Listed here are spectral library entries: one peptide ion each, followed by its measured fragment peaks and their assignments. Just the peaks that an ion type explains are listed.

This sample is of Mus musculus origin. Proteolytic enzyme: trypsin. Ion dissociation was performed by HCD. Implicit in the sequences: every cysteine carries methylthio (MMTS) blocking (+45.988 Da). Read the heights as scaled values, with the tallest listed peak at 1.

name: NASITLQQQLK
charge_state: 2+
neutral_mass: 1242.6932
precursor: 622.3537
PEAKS
147.113 (0.264) (y1)
158.092 (0.394) (a2)
186.087 (0.509) (b2)
255.109 (0.566) (b3-H2O)
256.093 (0.132) (b3-NH3)
260.197 (0.107) (y2)
273.120 (0.117) (b3)
368.193 (0.158) (b4-H2O)
516.315 (0.111) (y4)
520.808 (0.096) (y9-H2O++)
627.345 (0.109) (y5-NH3)
644.372 (0.235) (y5)
757.456 (0.289) (y6)
858.504 (1.000) (y7)
971.588 (0.371) (y8)
1058.620 (0.574) (y9)
Confidence: firm

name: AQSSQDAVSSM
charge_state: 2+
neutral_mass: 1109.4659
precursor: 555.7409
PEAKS
84.045 (0.213) (Imm-Q-NH3)
101.072 (0.164) (Imm-Q)
104.053 (0.214) (Imm-M)
150.059 (1.000) (y1)
183.077 (0.152) (b2-NH3)
200.103 (0.256) (b2)
219.080 (0.104) (y2-H2O)
237.091 (0.604) (y2)
286.140 (0.104) (DAV internal)
287.135 (0.054) (b3)
306.112 (0.115) (y3-H2O)
324.122 (0.208) (y3)
617.255 (0.141) (b6)
Confidence: firm

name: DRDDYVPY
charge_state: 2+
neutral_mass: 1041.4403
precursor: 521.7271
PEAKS
182.081 (0.019) (y1)
279.134 (1.000) (y2)
387.163 (0.022) (b3)
502.189 (0.159) (b4)
648.226 (0.015) (b5-NH3)
665.252 (0.451) (b5)
736.326 (0.388) (a6)
764.321 (0.755) (b6)
Confidence: firm

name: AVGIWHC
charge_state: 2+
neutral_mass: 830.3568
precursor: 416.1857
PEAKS
143.118 (1.000) (a2)
157.098 (0.010) (VG internal)
159.092 (0.142) (Imm-W)
171.113 (0.243) (b2)
228.134 (0.042) (b3)
287.063 (0.059) (y2-H2O)
296.150 (0.073) (WH-CO internal)
305.073 (0.759) (y2)
324.145 (0.221) (WH internal)
357.192 (0.017) (GIW internal)
437.229 (0.018) (IWH internal)
473.143 (0.015) (y3-H2O)
491.153 (0.241) (y3)
494.251 (0.114) (GIWH internal)
604.237 (0.027) (y4)
661.258 (0.414) (y5)
760.323 (0.023) (y6)
Confidence: firm